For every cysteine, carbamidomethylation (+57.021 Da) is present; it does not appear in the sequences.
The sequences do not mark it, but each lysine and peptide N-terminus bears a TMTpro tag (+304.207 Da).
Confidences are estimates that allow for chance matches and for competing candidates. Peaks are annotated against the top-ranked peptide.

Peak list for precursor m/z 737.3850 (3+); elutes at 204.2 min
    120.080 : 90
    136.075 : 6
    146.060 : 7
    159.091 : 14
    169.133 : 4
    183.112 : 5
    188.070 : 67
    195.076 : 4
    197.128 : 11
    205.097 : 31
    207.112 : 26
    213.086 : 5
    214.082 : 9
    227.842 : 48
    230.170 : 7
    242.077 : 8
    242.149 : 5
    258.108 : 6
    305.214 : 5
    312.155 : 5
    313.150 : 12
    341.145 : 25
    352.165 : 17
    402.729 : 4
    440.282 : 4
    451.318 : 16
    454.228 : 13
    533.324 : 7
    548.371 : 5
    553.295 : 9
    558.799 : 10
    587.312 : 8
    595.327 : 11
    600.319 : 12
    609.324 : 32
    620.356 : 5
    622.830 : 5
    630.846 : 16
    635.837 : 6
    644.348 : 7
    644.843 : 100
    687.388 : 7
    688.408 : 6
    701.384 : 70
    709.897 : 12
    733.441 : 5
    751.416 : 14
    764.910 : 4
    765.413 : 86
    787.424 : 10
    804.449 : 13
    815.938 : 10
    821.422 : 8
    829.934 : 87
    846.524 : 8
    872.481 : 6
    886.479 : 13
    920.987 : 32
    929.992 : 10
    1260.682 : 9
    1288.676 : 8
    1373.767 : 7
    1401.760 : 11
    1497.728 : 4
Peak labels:
120.080,F immonium
159.091,W immonium
205.097,y1+
213.086,internal-DP
242.149,internal-LQ
258.108,internal-QE
305.214,whole tag
313.150,internal-PASG
352.165,y2+
402.729,b4++
533.324,b2+
558.799,b8++
600.319,b9-H2O++
609.324,b9++
635.837,b10-H2O++
644.843,b10++
701.384,b11++
765.413,b12++
787.424,b4-NH3+
804.449,b4+
821.422,b13-NH3++
829.934,b13++
886.479,b14++
920.987,b15-H2O++
929.992,b15++
1260.682,a10+
1288.676,b10+
1373.767,a11+
1401.760,b11+
Candidate: LDRDPASGTALQEISFW, firm, 99%
Modifications: only the fixed ones; Calculated mass: 2209.1340 Da; Matched intensity: 64%; Cleavages seen: 11 of 16; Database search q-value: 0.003; Organism: Homo sapiens; Measured neutral mass: 2209.133 Da; Residues whose order the peaks leave open: L1-D2, R3-D4, P5-G8

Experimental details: The sample originates from Homo sapiens. Cell pellets lysed in guanidine HCl, reduced, alkylated, LysC/trypsin digested, TMTpro 18-plex labelled and pooled; TiO2 phosphopeptide enrichment with flow-through kept; high-pH reversed-phase fractionation; Orbitrap LC-MS/MS with HCD MS2. Sample details: method: TMTpro 18-plex, Orbitrap HCD MS2. Peptides were produced with trypsin as the protease. Ion dissociation was performed by HCD.